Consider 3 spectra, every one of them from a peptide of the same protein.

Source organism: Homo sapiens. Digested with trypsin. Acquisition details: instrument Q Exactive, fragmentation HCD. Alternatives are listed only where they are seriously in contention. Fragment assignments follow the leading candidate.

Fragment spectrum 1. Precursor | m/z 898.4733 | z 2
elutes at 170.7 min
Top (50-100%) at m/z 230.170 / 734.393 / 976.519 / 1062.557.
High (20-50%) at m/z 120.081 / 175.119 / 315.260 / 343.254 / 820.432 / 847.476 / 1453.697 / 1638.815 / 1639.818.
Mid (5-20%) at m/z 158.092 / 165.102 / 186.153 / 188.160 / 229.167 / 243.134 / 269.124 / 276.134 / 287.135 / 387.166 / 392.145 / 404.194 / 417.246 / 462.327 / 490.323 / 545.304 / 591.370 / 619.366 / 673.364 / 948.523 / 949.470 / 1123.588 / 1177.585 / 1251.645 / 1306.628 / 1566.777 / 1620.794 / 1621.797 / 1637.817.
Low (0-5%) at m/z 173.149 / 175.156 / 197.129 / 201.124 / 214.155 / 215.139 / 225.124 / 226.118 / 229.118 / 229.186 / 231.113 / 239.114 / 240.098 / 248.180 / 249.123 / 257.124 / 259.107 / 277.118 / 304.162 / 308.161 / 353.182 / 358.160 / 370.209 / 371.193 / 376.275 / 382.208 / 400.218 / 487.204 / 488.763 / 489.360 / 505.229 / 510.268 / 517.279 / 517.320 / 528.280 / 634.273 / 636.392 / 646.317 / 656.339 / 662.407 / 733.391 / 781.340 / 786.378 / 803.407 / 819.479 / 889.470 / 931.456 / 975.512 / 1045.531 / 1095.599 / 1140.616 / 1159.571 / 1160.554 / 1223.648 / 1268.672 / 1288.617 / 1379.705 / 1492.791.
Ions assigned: y1 +R 175.119 | y2 +E 304.162 | y3 +L 417.246 | y4 +Q 545.304 | y5 +Q 673.364 | y6 +F 820.432 | y7 +E 949.470 | y8 +L 1062.557 | y9 +D 1177.585 | y10 +E 1306.628 | y11 +F 1453.697 | b1 +[TMT6plex]-L 343.254 | b2 +F 490.323 | b3 +E 619.366 | b4 +D 734.393 | b5 +L 847.476 | b6 +E 976.519 | b7 +F 1123.588 | b8 +Q 1251.645 | b9 +Q 1379.705 | b10 +L 1492.791 | y1-17 158.092 | y2-17 287.135 | y3-17 400.218 | y4-17 528.280 | y5-17 656.339 | y6-17 803.407 | y7-18 931.456 | y8-17 1045.531 | y9-18 1159.571 | y9-17 1160.554 | y10-18 1288.617 | a1 315.260 | a2 462.327 | a3 591.370 | a5 819.479 | a6 948.523 | a7 1095.599 | a8 1223.648 | p-18^2 889.470 | internal DL-28 201.124 | internal LE-28 215.139 | internal LE-18 225.124 | internal DL 229.118 | internal LE 243.134 | internal FE-28 249.123 | internal QQ 257.124 | internal FE-18 259.107 | internal FQ 276.134 | internal FE 277.118 | internal QLE-18 353.182 | internal EDL 358.160 | internal QQL 370.209 | internal QLE 371.193 | internal FED 392.145 | internal FQQ 404.194 | internal EDLE 487.204 | internal FEDL 505.229 | internal FQQL 517.279 | imm F 120.081 | intact tag 230.170
Proposed sequence: [TMT6plex]-LFEDLEFQQLER (confidence 0.99)

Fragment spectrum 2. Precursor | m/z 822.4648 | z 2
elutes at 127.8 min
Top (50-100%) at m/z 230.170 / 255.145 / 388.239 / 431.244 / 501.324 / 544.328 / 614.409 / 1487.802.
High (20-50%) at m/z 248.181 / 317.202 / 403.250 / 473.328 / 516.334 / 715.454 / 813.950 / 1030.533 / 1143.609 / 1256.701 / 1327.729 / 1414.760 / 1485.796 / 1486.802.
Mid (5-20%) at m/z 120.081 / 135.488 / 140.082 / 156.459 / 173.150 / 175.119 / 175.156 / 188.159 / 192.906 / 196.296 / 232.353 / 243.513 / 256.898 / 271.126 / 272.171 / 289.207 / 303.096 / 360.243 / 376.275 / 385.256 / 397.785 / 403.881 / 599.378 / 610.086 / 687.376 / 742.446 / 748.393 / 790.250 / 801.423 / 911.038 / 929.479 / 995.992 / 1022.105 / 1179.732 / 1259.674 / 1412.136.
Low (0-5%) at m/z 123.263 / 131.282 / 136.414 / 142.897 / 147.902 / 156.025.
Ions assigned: y1 +R 175.119 | y2 +P 272.171 | y3 +L 385.256 | y7 687.376 | y8 +N 801.423 | y9 +Q 929.479 | y10 +T 1030.533 | y11 +L 1143.609 | y12 +L 1256.701 | y13 +A 1327.729 | b1 +[TMT6plex]-S 317.202 | b2 +A 388.239 | b3 +L 501.324 | b4 +L 614.409 | b5 +T 715.454 | b11 1259.674 | y2-17 255.145 | a1 289.207 | a2 360.243 | a3 473.328 | p-17^2 813.950 | intact tag 230.170
Proposed sequence: [TMT6plex]-SALLTQNGTGSLPR (confidence 0.99)

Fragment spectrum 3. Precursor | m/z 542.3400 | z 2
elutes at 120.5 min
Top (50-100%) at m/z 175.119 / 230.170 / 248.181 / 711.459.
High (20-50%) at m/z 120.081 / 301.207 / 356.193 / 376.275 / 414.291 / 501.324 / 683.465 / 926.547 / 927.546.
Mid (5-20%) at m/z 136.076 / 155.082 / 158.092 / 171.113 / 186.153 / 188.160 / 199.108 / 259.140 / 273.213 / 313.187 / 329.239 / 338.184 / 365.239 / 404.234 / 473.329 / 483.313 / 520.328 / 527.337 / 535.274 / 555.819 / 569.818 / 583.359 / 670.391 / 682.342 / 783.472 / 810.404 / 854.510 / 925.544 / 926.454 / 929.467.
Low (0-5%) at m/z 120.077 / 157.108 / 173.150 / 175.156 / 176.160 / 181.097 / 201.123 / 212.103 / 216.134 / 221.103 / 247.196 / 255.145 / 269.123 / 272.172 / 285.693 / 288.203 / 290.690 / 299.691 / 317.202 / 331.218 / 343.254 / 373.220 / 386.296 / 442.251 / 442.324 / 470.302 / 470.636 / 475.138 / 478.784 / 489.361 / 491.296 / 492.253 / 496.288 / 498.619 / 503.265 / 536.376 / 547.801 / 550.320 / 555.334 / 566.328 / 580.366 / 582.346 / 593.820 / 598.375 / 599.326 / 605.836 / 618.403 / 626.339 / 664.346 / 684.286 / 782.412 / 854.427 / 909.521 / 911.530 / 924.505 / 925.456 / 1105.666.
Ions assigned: y1 +R 175.119 | y3 +PT 373.220 | y5 +PL 583.359 | y6 +S 670.391 | y7 +L 783.472 | b1 +[TMT6plex]-A 301.207 | b2 +L 414.291 | b3 +S 501.324 | b4 +P 598.375 | b5 +L 711.459 | y1-18 157.108 | y1-17 158.092 | y2-17 259.140 | y3-17 356.193 | y5-17 566.328 | b3-18 483.313 | b4-18 580.366 | a1 273.213 | a2 386.296 | a3 473.329 | a5 683.465 | intact tag 230.170
Proposed sequence: [TMT6plex]-ALSPLPTR (confidence 0.99)

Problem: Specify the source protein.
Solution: Pleckstrin homology-like domain family B member 1 (PHLDB1, Q86UU1).

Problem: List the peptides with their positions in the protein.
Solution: ALSPLPTR (468-475), LFEDLEFQQLER (804-815), SALLTQNGTGSLPR (1007-1020).

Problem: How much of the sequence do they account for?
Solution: Residue count: 34 covered of 1377 total (2%).